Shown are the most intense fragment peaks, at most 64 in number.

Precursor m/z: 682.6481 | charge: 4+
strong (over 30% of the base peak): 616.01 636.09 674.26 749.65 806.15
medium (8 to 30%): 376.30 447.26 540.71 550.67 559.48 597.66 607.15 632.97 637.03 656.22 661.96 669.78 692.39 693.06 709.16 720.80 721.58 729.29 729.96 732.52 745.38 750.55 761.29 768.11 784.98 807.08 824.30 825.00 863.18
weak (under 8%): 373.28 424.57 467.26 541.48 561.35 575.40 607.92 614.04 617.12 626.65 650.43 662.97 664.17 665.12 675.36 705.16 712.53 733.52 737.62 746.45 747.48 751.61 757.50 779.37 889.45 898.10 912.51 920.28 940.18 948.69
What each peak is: y1 +K(+229.16) at 376.30 | y9²⁺ at 636.09 | y10²⁺ +I at 692.39 | y11²⁺ +N at 749.65 | y12²⁺ +L at 806.15 | y13²⁺ +N at 863.18 | y15²⁺ +GN at 948.69 | y15³⁺ at 632.97 | y16³⁺ +S at 661.96 | b3 +(+229.16)-APY at 561.35 | b4 +I at 674.26 | b5 +A at 745.38 | b7 +SG at 889.45 | b10²⁺ +NNL at 616.01 | b12²⁺ +NI at 729.29 | b4 iso1 at 675.36 | b5 iso1 at 746.45
Assignment: (+229.16)-APYIASGNNLNIPVFSTLIHK(+229.16), almost certain
Elemental formula: C121[13C]8H205N29[15N]2O33; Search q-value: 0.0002; Species: Mus musculus; Precursor neutral mass: 2726.563 Da; Order not fixed by the main ion series: A1-Y3, P13-H20

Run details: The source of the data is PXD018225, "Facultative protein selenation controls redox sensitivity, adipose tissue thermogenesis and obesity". Source species: Mus musculus. The peptides result from digestion with trypsin. Spectra were recorded on LTQ Orbitrap Velos using CID fragmentation. Low-resolution MS/MS; allow 0.5 m/z on fragment masses.